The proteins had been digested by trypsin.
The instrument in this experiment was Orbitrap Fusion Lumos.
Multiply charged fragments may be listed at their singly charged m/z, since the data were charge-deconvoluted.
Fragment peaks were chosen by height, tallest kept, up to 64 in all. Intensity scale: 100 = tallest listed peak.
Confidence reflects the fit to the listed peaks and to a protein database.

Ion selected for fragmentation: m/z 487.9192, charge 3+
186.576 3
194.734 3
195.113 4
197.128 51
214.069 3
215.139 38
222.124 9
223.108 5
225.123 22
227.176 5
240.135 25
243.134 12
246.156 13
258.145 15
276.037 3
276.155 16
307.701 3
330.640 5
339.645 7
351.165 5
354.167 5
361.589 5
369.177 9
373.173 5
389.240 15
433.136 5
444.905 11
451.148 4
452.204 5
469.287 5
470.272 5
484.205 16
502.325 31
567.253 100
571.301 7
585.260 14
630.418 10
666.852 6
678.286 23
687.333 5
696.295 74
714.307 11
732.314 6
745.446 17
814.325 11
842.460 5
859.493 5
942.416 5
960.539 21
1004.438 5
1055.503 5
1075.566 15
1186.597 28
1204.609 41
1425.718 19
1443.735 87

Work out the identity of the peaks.
y2 +EK (276.155), y3 +L (389.240), y4 +L (502.325), y5 +K (630.418), y6 +D (745.446), y7 +N (859.493), y8 +T (960.539), y9 +D (1075.566), y10 +E (1204.609), y11++ +K (666.852), y11+++ (444.905), b2 +EK (258.145), b10 (1186.597), y7-NH3 (842.460), b2-H2O (240.135), b3-H2O (369.177), b4-H2O (484.205), b7-H2O (814.325), b8-H2O (942.416), b9-H2O (1055.503), int(KED) (373.173)

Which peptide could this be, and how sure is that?
* EKEDTNDKLLEK (near certain)